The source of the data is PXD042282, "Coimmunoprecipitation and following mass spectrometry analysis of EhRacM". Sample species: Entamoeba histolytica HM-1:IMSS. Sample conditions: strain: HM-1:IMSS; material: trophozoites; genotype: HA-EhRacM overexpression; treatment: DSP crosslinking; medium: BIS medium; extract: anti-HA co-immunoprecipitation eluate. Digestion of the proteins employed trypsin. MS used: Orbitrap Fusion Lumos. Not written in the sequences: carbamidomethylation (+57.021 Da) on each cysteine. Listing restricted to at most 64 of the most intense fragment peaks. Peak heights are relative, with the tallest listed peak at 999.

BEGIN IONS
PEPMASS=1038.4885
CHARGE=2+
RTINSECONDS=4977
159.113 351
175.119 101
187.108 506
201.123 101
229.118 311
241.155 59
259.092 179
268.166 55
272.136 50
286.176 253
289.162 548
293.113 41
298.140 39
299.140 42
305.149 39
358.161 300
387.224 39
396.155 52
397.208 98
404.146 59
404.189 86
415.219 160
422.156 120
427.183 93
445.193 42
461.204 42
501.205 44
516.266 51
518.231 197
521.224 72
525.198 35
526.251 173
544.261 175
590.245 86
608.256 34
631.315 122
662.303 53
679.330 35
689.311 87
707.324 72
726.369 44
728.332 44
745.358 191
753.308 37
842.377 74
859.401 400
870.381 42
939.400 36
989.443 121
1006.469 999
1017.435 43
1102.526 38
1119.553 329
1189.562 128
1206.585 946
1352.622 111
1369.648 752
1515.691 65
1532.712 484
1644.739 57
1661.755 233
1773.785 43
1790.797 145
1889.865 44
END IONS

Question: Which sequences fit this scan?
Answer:
* SVVEEYYSIFNNLNDNR (high)

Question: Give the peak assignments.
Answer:
y8: 1006.469
y10: 1206.585
y11: 1369.648
y2: 289.162
b2: 187.108
y12: 1532.712
y7: 859.401
a2: 159.113
y9: 1119.553
int VE: 229.118
int VEE: 358.161
b3: 286.176
y13: 1661.755
y4: 518.231
y6: 745.358
int EE: 259.092
b5: 544.261
b5-H2O: 526.251
b4: 415.219
y14: 1790.797
y10-NH3: 1189.562
y5: 631.315
y8-NH3: 989.443
int EEY: 422.156
y11-NH3: 1352.622
y1: 175.119
int SI: 201.123
b4-H2O: 397.208
b6-H2O: 689.311
y3: 404.189
y7-NH3: 842.377
int VEEY: 521.224
b6: 707.324
y12-NH3: 1515.691
int EEY-H2O: 404.146
y13-NH3: 1644.739
b3-H2O: 268.166
a5: 516.266
y2-NH3: 272.136
y4-NH3: 501.205
y6-NH3: 728.332
y15: 1889.865
y14-NH3: 1773.785
b7: 870.381
int EY: 293.113
a4: 387.224
y9-NH3: 1102.526
b8-H2O: 939.400
a6: 679.330

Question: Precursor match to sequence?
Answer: m/z calculated: 1038.4871. Resulting error: +1.4 ppm.

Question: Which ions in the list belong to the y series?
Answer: y1, y2, y3, y4, y5, y6, y7, y8, y9, y10, y11, y12, y13, y14 and y15.

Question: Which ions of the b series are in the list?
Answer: b2, b3, b4, b5, b6 and b7.